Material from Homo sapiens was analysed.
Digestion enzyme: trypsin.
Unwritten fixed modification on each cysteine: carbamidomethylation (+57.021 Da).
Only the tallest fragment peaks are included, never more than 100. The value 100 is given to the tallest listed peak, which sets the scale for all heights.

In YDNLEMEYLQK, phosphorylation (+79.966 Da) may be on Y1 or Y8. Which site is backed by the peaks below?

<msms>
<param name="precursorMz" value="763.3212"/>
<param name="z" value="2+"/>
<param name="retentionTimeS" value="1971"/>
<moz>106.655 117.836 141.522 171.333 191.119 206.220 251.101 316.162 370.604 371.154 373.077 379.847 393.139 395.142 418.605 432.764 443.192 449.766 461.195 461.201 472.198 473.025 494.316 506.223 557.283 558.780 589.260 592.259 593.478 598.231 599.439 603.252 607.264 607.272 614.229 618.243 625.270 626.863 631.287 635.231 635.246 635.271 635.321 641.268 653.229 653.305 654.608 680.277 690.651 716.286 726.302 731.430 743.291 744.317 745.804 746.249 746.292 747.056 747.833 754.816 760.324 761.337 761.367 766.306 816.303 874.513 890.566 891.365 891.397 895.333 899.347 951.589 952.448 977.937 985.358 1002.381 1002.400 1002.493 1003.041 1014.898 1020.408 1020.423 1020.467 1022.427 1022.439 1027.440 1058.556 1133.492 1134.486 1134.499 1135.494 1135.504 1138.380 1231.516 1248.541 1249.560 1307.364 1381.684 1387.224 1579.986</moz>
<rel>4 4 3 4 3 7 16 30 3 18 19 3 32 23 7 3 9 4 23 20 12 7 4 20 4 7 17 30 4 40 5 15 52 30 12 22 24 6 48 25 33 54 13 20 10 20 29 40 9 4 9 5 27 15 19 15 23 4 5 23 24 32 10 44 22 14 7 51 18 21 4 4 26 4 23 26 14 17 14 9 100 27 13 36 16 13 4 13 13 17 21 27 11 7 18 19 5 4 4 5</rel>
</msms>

The modified residue is Y8: YDNLEMEY[Phospho]LQK. Ion evidence (b5+ at 635.271, y6+ at 891.365 and y7+ at 1020.408) fits Y8, not Y1.

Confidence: 0.99
Fragment annotation:
251.101 → a2+
393.139 → b3+
506.223 → b4+
607.272 → a5+
618.243 → b5-NH3+
631.287 → y4+
635.271 → b5+
760.324 → y5+
766.306 → b6+
891.365 → y6+
1002.400 → y7-H2O+
1020.408 → y7+
1133.492 → y8+
1134.486 → y8+ isotope
1134.499 → y8+ isotope
1135.494 → y8+ 2nd isotope
1138.380 → b8+